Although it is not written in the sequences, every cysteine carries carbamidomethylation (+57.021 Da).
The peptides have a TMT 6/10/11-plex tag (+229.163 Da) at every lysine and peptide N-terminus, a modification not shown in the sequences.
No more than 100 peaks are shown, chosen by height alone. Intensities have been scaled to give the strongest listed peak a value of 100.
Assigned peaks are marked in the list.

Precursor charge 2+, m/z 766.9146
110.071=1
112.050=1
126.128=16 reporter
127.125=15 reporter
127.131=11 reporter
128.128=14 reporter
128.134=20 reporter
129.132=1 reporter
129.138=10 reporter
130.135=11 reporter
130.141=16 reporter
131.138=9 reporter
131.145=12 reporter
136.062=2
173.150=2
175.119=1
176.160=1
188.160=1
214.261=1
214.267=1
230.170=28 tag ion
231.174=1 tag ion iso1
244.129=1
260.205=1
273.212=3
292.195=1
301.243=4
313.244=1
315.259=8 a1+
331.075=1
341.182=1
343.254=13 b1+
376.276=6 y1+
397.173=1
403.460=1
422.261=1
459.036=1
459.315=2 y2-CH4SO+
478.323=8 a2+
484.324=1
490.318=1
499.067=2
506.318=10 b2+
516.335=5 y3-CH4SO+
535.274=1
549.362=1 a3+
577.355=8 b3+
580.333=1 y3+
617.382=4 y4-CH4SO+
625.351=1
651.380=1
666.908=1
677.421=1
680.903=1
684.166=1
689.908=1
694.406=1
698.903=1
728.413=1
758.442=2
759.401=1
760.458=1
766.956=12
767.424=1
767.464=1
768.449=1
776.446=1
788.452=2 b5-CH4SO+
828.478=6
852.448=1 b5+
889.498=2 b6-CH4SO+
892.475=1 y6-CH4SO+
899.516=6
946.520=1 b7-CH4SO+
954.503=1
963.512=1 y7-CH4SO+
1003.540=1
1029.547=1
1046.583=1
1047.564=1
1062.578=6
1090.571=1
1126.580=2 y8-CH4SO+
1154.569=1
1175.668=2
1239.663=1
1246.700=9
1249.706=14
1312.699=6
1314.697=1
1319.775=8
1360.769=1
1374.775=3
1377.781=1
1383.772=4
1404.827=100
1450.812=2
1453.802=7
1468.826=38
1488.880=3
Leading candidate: LYAM(+15.99)QTGM(+15.99)K
Confidence: 98%
Error: +0.1 ppm; Bonds covered: 6 of 8; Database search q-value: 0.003; Protein: Vacuolar protein sorting-associated protein VTA1 homolog (VTA1, Q9NP79); Residues: 40-48; Measured neutral mass: 1531.815 Da; Stretches of unproven order: M4-Q5, G7-M8

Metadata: The material is from Homo sapiens. Experimental condition: material: esophageal biopsy; multiplexed: Barrett's esophagus, paired adjacent normal and non-Barrett's control biopsies. Enzyme: trypsin. Instrument = Q Exactive HF-X. Processing: isotope clusters collapsed and converted to charge 1; other peaks left as measured.